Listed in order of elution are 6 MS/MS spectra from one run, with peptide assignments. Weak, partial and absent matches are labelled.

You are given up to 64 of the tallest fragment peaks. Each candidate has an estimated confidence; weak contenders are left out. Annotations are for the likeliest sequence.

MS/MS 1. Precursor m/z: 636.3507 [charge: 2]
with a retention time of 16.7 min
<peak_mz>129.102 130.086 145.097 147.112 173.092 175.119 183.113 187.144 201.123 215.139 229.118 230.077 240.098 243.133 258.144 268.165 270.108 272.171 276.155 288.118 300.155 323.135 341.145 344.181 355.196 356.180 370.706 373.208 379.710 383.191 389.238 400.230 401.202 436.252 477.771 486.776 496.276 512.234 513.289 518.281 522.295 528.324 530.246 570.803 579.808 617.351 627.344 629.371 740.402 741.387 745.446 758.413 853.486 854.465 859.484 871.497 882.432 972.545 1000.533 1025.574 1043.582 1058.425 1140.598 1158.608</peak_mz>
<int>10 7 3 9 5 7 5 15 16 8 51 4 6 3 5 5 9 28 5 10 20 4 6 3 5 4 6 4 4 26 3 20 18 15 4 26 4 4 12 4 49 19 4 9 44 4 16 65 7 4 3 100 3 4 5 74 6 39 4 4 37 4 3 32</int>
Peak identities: 175.119 (y1); 272.171 (y2); 400.230 (y3); 528.324 (y4); 629.371 (y5); 758.413 (y6); 379.710 (y6++); 871.497 (y7); 436.252 (y7++); 972.545 (y8); 486.776 (y8++); 1043.582 (y9); 522.295 (y9++); 1158.608 (y10); 579.808 (y10++); 229.118 (b2); 300.155 (b3); 401.202 (b4); 1000.533 (b9); 740.402 (y6-H2O); 741.387 (y6-NH3); 370.706 (y6-H2O++); 853.486 (y7-H2O); 477.771 (y8-H2O++); 1025.574 (y9-H2O); 513.289 (y9-H2O++); 1140.598 (y10-H2O); 570.803 (y10-H2O++); 383.191 (b4-H2O); 496.276 (b5-H2O); 854.465 (b8-H2O); 201.123 (a2); 373.208 (a4); 627.344 (parent-H2O++); 145.097 (internal AT-CO); 173.092 (internal AT); 187.144 (internal TL-CO); 215.139 (internal TL); 243.133 (internal LE); 270.108 (internal N(+0.98)AT-H2O); 288.118 (internal N(+0.98)AT); 344.181 (internal TLE)
Proposed peptide: IN(+0.98)ATLETKQPR (almost certain, 99%)
Calculated mass: 1270.6881 Da
Precursor mass error: -1.0 ppm
Share of listed intensity explained: 88%

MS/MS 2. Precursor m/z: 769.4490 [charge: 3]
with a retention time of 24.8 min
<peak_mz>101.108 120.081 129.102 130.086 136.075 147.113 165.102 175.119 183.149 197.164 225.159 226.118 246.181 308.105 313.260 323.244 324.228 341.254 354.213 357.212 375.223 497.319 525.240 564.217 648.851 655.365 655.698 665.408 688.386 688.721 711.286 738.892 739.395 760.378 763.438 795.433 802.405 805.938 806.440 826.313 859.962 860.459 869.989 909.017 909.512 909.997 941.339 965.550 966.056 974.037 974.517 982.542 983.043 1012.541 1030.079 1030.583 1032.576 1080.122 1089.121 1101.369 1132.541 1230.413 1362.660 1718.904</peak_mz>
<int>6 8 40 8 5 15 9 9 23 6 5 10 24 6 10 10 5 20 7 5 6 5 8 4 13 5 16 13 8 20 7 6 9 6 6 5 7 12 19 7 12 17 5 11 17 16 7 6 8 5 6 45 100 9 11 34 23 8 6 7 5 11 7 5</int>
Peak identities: 147.113 (y1); 246.181 (y2); 375.223 (y3); 805.938 (y14++); 869.989 (y15++); 982.542 (y17++); 655.365 (y17+++); 688.386 (y18+++); 341.254 (b3); 909.017 (b16++); 965.550 (b17++); 1030.079 (b18++); 129.102 (y1-H2O); 130.086 (y1-NH3); 357.212 (y3-H2O); 974.037 (y17-NH3++); 225.159 (b2-NH3); 323.244 (b3-H2O); 324.228 (b3-NH3); 101.108 (a1); 313.260 (a3); 354.213 (internal PQK); 655.698 (y17+++ M+1); 688.721 (y18+++ M+1); 806.440 (y14++ M+1); 909.512 (b16++ M+1); 966.056 (b17++ M+1); 983.043 (y17++ M+1); 1030.583 (b18++ M+1)
Proposed peptide: KIVPQKPSRTPVQEEVIEVK at M+2 (highly likely, 90%)
Calculated mass: 2303.3213 Da
Share of listed intensity explained: 61%
Source protein: Titin (TTN, Q8WZ42)
Location: 10139-10158

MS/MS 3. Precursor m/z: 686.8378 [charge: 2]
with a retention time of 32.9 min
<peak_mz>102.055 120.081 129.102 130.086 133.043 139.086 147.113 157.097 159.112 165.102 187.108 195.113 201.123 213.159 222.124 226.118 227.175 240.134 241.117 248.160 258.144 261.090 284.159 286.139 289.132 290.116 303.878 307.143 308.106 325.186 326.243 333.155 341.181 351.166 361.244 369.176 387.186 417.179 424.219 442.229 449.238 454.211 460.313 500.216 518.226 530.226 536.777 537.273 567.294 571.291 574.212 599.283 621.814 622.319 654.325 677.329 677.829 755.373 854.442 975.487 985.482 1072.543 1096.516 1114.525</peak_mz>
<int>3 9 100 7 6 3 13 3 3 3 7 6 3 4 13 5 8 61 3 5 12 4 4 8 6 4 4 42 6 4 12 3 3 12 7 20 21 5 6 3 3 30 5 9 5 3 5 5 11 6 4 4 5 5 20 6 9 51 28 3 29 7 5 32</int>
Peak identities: 147.113 (y1); 307.143 (y2); 454.211 (y3); 567.294 (y4); 654.325 (y5); 755.373 (y6); 854.442 (y7); 985.482 (y8); 1114.525 (y9); 621.814 (y10++); 258.144 (b2); 387.186 (b3); 518.226 (b4); 129.102 (y1-H2O); 130.086 (y1-NH3); 289.132 (y2-H2O); 290.116 (y2-NH3); 1096.516 (y9-H2O); 240.134 (b2-H2O); 241.117 (b2-NH3); 369.176 (b3-H2O); 500.216 (b4-H2O); 599.283 (b5-H2O); 351.166 (b6-NH3++); 102.055 (a1); 677.329 (parent-H2O++); 201.123 (internal VT); 261.090 (internal EM); 308.106 (internal FC(+57.02)); 449.238 (internal TSLF); 120.081 (imm. F); 133.043 (imm. C(cam)); 622.319 (y10++ M+1); 677.829 (parent-H2O++ M+1)
Proposed peptide: EKEMVTSLFC(+57.02)K at M+1 (almost certain, 99%)
Calculated mass: 1370.6574 Da
Share of listed intensity explained: 79%
Source protein: Ryanodine receptor 2 (RYR2, Q92736)
Location: 3000-3010

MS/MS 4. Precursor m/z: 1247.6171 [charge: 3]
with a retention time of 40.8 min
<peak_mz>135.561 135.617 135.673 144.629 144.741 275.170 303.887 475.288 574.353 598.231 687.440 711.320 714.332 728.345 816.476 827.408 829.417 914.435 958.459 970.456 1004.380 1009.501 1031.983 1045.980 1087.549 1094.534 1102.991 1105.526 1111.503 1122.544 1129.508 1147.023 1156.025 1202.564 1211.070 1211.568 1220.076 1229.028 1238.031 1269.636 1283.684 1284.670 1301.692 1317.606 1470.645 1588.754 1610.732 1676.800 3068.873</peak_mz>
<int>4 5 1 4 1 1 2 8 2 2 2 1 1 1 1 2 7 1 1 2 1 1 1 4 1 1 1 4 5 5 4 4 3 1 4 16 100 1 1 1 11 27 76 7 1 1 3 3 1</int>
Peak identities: 1269.636 (y22++); 829.417 (b7); 958.459 (b8); 1105.526 (b9); 1317.606 (b11); 1588.754 (b14); 1045.980 (b18++); 1111.503 (b19++); 1147.023 (b20++); 1211.070 (b21++); 1102.991 (b19-NH3++); 1211.568 (b21++ M+1)
Proposed peptide: LRFPAEDEFPDLSAHNNHMAKVLTP(+15.99)ELYAELR at M+1 (highly likely, 90%)
Calculated mass: 3738.8464 Da
Share of listed intensity explained: 16%
Source protein: Creatine kinase B-type (CKB, P12277)
Location: 12-43

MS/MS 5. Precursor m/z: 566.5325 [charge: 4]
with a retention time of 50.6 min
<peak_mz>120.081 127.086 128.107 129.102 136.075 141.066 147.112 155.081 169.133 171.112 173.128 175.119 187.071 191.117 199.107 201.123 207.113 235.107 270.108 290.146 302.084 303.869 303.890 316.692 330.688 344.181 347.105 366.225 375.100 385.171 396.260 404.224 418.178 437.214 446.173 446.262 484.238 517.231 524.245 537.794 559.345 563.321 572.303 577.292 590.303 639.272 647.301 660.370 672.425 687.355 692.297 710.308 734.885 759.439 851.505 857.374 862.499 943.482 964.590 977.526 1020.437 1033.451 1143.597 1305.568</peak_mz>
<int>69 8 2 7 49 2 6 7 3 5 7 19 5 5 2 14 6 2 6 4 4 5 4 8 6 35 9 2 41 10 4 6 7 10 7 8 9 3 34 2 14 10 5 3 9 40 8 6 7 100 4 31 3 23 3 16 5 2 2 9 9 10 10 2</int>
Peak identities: 175.119 (y1); 290.146 (y2); 437.214 (y3); 524.245 (y4); 639.272 (y5); 710.308 (y6); 857.374 (y7); 1020.437 (y8); 1305.568 (y11); 201.123 (b2); 563.321 (b5); 660.370 (b6); 330.688 (b6++); 759.439 (b7); 1143.597 (b11); 572.303 (b11++); 692.297 (y6-H2O); 173.128 (a2); 171.112 (internal PT-CO); 187.071 (internal GE); 199.107 (internal PT); 207.113 (internal SF-CO); 235.107 (internal SF); 385.171 (internal PTGE); 396.260 (internal KAPV); 484.238 (internal PTGEV); 647.301 (internal PTGEVY); 120.081 (imm. F); 136.075 (imm. Y)
Proposed peptide: VTYKAPVPTGEVYFADSFDR at M+1 (almost certain, 99%)
Calculated mass: 2261.1004 Da
Share of listed intensity explained: 55%
Source protein: Calnexin (CANX, P27824)
Location: 58-77

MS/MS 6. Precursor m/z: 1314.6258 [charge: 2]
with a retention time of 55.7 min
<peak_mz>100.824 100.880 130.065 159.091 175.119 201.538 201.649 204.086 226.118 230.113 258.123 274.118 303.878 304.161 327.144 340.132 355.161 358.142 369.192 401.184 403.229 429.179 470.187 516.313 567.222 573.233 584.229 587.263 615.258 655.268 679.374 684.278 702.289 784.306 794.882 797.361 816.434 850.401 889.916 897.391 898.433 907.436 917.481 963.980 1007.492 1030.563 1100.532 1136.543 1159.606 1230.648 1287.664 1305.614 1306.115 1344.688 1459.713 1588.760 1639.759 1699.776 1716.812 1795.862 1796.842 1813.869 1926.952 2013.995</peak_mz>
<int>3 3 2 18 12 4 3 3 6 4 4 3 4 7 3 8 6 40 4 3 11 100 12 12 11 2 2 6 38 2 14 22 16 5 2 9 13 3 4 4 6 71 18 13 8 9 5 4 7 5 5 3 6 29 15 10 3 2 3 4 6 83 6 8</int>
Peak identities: 175.119 (y1); 304.161 (y2); 403.229 (y3); 516.313 (y4); 679.374 (y5); 816.434 (y6); 917.481 (y7); 1030.563 (y8); 1159.606 (y9); 1230.648 (y10); 1287.664 (y11); 1344.688 (y12); 1459.713 (y13); 1588.760 (y14); 794.882 (y14++); 1716.812 (y15); 1813.869 (y16); 907.436 (y16++); 1926.952 (y17); 963.980 (y17++); 2013.995 (y18); 1007.492 (y18++); 1100.532 (y19++); 358.142 (b3); 429.179 (b4); 615.258 (b5); 702.289 (b6); 1699.776 (y15-NH3); 850.401 (y15-NH3++); 1795.862 (y16-H2O); 1796.842 (y16-NH3); 898.433 (y16-H2O++); 340.132 (b3-H2O); 684.278 (b6-H2O); 797.361 (b7-H2O); 401.184 (a4); 587.263 (a5); 1305.614 (parent-H2O++); 1306.115 (parent-NH3++); 226.118 (internal PQ); 258.123 (internal AW); 274.118 (internal WS); 355.161 (internal PQE); 470.187 (internal PQED); 584.229 (internal PQEDGG); 159.091 (imm. W)
Proposed peptide: C(+39.99)TLAWSLPQEDGGAEITHYIVER (more likely than not, 70%)

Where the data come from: Sample: Homo sapiens. Deep label-free proteomics of cardiac biopsies taken during mitral valve surgery from patients with mitral valve regurgitation and dilated left atrium but no atrial fibrillation, comparing right atrium, left atrium and left ventricle. These runs cover only right atrial biopsies from three individuals, each pre-fractionated into 12 high-pH fractions. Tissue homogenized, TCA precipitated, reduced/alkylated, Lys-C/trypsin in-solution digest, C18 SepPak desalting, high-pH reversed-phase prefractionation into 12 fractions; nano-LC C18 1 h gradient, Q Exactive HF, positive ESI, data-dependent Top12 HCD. Experimental condition: material: right atrium biopsy; clinical group: mitral valve regurgitation; fraction: 8. For digestion, trypsin was used. Peptide fragmentation: HCD.